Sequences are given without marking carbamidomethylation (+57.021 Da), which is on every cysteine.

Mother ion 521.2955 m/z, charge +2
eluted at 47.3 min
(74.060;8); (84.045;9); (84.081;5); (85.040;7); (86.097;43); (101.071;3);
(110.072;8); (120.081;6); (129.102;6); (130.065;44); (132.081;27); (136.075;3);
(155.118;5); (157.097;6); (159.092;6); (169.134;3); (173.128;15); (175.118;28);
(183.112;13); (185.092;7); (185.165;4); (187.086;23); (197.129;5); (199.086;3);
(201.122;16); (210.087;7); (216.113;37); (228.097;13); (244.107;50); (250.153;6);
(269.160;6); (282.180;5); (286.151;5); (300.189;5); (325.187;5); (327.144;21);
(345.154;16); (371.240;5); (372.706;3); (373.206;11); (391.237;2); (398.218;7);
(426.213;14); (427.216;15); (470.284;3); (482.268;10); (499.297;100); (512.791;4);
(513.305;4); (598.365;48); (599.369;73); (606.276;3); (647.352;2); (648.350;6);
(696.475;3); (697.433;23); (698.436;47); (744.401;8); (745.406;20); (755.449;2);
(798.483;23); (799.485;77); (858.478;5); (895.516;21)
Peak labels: 175.118 = y(1) | 499.297 = y(4) | 250.153 = y(4)(2+) | 598.365 = y(5) | 697.433 = y(6) | 798.483 = y(7) | 244.107 = b(2) | 345.154 = b(3) | 286.151 = y(2)-17 | 482.268 = y(4)-17 | 327.144 = b(3)-18 | 426.213 = b(4)-18 | 216.113 = a(2) | 282.180 = internal TVV-18 | 300.189 = internal TVV | 325.187 = internal PVQ | 74.060 = imm. T | 84.045 = imm. Q-17 | 101.071 = imm. Q | 159.092 = imm. W
Possible identities:
1. GWTVVPVQR (confidence 0.99)
PTMs: none
Elemental formula: C48H76N14O12
Precursor error: -0.3 ppm
Matched intensity: 41%
Bonds covered: 5 of 8
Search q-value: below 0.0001
Organism: Amycolatopsis mediterranei
Observed mass: 1040.576 Da

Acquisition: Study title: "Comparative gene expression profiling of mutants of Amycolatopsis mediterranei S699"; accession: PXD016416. The sample originates from Amycolatopsis mediterranei S699. Experimental condition: material: cells. Protease: trypsin. Instrument used: Q Exactive.